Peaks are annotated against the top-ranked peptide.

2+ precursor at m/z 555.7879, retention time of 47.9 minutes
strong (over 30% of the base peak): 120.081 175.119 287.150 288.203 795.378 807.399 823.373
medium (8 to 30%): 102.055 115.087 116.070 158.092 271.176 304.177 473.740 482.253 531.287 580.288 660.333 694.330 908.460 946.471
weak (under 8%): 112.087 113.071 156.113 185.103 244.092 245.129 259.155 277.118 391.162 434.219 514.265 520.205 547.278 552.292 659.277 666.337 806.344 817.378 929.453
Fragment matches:
- 175.119: y1
- 288.203: y2
- 531.287: y4
- 660.333: y5
- 807.399: y6
- 482.253: y7^2
- 304.177: b2
- 580.288: b4
- 694.330: b5
- 823.373: b6
- 158.092: y1-NH3
- 271.176: y2-NH3
- 514.265: y4-NH3
- 946.471: y7-NH3
- 473.740: y7-NH3^2
- 287.150: b2-NH3
- 434.219: b3-NH3
- 806.344: b6-NH3
- 552.292: a4
- 666.337: a5
- 795.378: a6
- 547.278: precursor-NH3^2
- 244.092: int. EN
- 277.118: int. FE
- 391.162: int. FEN
- 520.205: int. FENE
- 102.055: Imm-E
- 112.087: Imm-R-NH3
- 120.081: Imm-F
Sequence: FRFENEIR 99%
Formula: C50H75N15O14 | Backbone bonds with an ion: 7 of 7 | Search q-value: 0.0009 | Neutral mass: 1109.561 Da | Peptide ends: one end was not made by the enzyme

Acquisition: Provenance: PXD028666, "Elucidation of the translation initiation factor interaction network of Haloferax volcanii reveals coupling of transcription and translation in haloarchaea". The sample was sourced from Haloferax volcanii. The sample: material: cytoplasmic extract, nickel affinity eluate; extract: His6-tag co-affinity isolation, tryptic digest. The protein sample was treated with trypsin for digestion. The mass spectrometer used was LTQ Orbitrap Velos, with HCD as the fragmentation method.